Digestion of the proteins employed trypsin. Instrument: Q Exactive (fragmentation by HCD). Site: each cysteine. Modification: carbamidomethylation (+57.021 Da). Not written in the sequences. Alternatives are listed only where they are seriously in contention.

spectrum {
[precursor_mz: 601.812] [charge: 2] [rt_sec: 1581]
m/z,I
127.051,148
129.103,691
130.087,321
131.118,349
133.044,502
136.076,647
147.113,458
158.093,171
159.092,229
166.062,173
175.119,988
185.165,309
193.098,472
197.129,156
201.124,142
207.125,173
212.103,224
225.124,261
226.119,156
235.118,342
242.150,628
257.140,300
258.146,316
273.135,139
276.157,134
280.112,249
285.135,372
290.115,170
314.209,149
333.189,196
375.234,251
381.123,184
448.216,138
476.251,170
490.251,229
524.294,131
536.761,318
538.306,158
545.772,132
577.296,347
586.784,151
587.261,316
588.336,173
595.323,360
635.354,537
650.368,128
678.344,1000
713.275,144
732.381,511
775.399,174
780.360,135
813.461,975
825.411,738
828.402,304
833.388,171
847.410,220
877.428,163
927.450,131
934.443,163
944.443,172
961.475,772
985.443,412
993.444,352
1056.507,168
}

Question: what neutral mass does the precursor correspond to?
Subtract 1.00728 from the m/z and multiply the result by 2: 1201.609 Da.

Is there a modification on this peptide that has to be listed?
No modifications to list.

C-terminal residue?
Lysine, symbol K.

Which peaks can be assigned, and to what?
147.113 is y1, 276.157 is y2, 490.251 is y4, 775.399 is y6, 961.475 is y7, 242.150 is b2, 828.402 is b6, 1056.507 is b8, 129.103 is y1-H2O, 130.087 is y1-NH3, 258.146 is y2-H2O, 944.443 is y7-NH3, 536.761 is y8-NH3++, 225.124 is b2-NH3, 587.261 is WERD internal, 159.092 is imm W

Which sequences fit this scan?
IQWERDVEK
Confidence: very high, 99%
Lower-ranked matches: none found

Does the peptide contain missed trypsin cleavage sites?
Missed cleavages: 1; C-terminal to R5.